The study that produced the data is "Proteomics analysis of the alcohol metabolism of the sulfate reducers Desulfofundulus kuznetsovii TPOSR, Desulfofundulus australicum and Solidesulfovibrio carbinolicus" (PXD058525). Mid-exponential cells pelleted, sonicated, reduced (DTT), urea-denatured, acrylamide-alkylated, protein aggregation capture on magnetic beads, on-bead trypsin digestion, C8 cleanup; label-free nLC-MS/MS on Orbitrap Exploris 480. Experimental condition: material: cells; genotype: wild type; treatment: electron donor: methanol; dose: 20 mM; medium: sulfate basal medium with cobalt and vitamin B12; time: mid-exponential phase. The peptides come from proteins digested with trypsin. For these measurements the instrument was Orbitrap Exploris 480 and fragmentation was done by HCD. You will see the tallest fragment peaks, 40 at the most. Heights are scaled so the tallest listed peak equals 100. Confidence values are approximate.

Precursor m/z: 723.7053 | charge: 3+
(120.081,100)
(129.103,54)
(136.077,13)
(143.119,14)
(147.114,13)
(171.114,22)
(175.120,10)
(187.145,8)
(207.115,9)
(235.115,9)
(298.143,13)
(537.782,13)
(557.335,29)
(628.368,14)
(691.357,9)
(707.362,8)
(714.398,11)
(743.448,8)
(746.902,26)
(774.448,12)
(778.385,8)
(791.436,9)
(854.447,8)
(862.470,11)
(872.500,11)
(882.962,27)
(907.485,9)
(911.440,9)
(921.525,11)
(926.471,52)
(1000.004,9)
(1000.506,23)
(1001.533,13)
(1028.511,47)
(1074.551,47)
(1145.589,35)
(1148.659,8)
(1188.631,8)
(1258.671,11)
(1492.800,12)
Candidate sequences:
1. LGFSGSQPHLAPDAYAPEALK (very strong)
Modified residues: none | Chemical formula: C99H149N25O30 | Calculated monoisotopic mass: 2168.0902 Da | Mass error: +1.8 ppm | Matched intensity: 77% | Bond coverage: 14 of 20 | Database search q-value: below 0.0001 | From protein: Type I-E CRISPR-associated protein Cse1/CasA (casA, A0A4P6HI22) | Position in protein: 77-97 | Observed mass: 2168.094 Da
Annotation:
147.114 y1
557.335 y5
628.368 y6
791.436 y7
862.470 y8
1074.551 y10
537.782 y10(2+)
1145.589 y11
1258.671 y12
1492.800 y14
746.902 y14(2+)
854.447 y16(2+)
882.962 y17(2+)
926.471 y18(2+)
1000.004 y19(2+)
1028.511 y20(2+)
171.114 b2
911.440 b9
129.103 y1-18
143.119 a2
298.143 APE internal
120.081 imm(F)
136.077 imm(Y)